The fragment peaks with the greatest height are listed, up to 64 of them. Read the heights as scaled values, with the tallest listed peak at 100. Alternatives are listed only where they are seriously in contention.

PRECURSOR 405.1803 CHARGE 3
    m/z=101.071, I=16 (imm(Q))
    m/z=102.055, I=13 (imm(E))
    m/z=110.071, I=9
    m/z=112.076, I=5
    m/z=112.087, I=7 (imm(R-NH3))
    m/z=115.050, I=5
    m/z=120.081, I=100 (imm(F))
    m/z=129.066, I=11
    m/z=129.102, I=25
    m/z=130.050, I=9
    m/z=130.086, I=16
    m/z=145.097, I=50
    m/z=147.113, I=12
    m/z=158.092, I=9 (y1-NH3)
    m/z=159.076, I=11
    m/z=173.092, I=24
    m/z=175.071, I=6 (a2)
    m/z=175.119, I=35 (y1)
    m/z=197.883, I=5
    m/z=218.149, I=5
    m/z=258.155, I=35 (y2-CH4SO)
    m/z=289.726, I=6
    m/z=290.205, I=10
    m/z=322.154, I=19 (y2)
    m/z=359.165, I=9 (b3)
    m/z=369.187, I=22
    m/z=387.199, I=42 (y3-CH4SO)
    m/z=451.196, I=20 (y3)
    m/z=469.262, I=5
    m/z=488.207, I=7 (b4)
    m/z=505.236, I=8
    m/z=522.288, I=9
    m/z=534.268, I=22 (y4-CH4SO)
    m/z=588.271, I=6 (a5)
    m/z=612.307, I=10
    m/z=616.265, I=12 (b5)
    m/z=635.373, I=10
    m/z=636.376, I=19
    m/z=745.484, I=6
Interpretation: DSREQFEM(+15.99)R
Confidence: 0.99
Alternative assignments: none found
Formula: C48H76N16O19S
Calculated monoisotopic mass: 1212.5193 Da
Mass error: -0.2 ppm
Matched intensity: 55%
Bond coverage: 6 of 8
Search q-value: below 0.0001
Observed mass: 1212.519 Da

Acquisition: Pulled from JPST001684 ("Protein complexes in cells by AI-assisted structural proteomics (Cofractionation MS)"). Species sampled: Bacillus subtilis subsp. subtilis str. 168. Proteolysis: trypsin. Instrument used: Q Exactive.